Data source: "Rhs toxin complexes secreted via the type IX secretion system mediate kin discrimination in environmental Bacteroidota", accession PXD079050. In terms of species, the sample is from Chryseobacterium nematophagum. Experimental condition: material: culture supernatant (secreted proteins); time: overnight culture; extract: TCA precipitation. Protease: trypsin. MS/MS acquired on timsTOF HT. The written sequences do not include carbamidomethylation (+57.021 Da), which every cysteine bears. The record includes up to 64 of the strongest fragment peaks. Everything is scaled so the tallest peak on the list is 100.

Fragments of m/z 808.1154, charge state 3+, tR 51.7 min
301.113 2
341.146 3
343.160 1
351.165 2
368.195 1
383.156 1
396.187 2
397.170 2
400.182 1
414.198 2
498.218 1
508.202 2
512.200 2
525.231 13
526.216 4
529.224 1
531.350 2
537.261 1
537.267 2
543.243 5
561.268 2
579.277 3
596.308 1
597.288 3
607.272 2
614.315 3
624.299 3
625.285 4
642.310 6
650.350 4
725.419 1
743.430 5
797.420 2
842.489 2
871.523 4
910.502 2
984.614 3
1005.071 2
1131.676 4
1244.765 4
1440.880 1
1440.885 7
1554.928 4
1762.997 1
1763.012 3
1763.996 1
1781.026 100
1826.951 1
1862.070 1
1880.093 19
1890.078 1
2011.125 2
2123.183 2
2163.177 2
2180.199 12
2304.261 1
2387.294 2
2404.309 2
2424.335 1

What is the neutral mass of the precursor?
2421.324 Da = 3 × (m/z − 1.00728).

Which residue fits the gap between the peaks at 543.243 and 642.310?
Here the gap is 99.067, a match for valine (V) with its residue mass of 99.068.

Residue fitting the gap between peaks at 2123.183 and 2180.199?
gap=57.016; residue=glycine (G); residue mass=57.021

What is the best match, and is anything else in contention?
ELGNEVPENPVIFIKPDTAVLK, probability 99%

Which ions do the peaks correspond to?
301.11: int. GNE | 341.15: int. PEN | 343.16: int. NEV | 396.19: b4-H2O | 397.17: b4-NH3 | 400.18: int. GNEV | 414.20: b4 | 525.23: b5-H2O | 526.22: b5-NH3 | 531.35: y5 | 537.27: int. PENPV | 543.24: b5 | 614.32: a6 | 624.30: b6-H2O | 625.29: b6-NH3 | 642.31: b6 | 650.35: int. PENPVI | 725.42: y7-H2O | 743.43: y7 | 842.49: y15++ | 871.52: y8 | 984.61: y9 | 1005.07: y18++ | 1131.68: y10 | 1244.77: y11 | 1440.89: y13 | 1554.93: y14 | 1763.01: y16-H2O | 1764.00: y16-NH3 | 1781.03: y16 | 1862.07: y17-H2O | 1880.09: y17 | 2123.18: y19 | 2163.18: y20-NH3 | 2180.20: y20

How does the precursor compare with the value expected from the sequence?
By calculation the m/z is 808.1125, which means an error of +3.6 ppm.

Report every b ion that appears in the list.
b4, b5 and b6.